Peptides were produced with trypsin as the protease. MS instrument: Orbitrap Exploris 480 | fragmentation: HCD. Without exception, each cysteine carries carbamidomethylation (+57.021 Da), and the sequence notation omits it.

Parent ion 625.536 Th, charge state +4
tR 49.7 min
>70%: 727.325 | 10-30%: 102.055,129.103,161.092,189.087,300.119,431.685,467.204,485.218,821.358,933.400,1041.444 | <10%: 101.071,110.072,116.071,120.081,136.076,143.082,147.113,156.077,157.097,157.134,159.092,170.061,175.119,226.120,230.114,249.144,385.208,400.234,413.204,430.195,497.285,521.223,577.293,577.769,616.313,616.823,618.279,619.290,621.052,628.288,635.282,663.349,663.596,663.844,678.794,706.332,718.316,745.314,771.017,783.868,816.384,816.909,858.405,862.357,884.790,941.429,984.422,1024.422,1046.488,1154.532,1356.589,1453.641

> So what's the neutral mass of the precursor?
Evaluating 4 × (m/z − 1.00728) gives 2498.115 Da.

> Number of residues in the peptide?
22 residues long.

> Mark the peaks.
102.055 (imm. E) | 136.076 (imm. Y) | 161.092 (a2) | 175.119 (y1) | 189.087 (b2) | 300.119 (int PSD) | 413.204 (int IPSD) | 430.195 (int DAKD) | 431.685 (b8++) | 467.204 (b9++) | 485.218 (y12+++) | 521.223 (y8++) | 577.293 (y4) | 577.769 (y9++) | 618.279 (b6) | 635.282 (y10++) | 678.794 (y11++) | 706.332 (y5) | 718.316 (y12-H2O++) | 727.325 (y12++) | 771.017 (y20+++) | 783.868 (y13++) | 821.358 (y6) | 862.357 (b8) | 933.400 (b9) | 941.429 (y16++) | 984.422 (y7) | 1024.422 (y8-NH3) | 1041.444 (y8) | 1046.488 (b10) | 1154.532 (y9) | 1356.589 (y11) | 1453.641 (y12)

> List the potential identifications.
1. TSDAKDPM[Oxidation]AIPSDLGYDENCKR (confident)

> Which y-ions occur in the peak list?
y1, y4, y5, y6, y7, y8, y9, y10, y11, y12, y13, y16 and y20.

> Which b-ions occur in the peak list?
b2, b6, b8, b9 and b10.

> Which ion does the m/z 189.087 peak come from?
m/z 189.087 is b2: the first 2 residues (TS), charge 1+.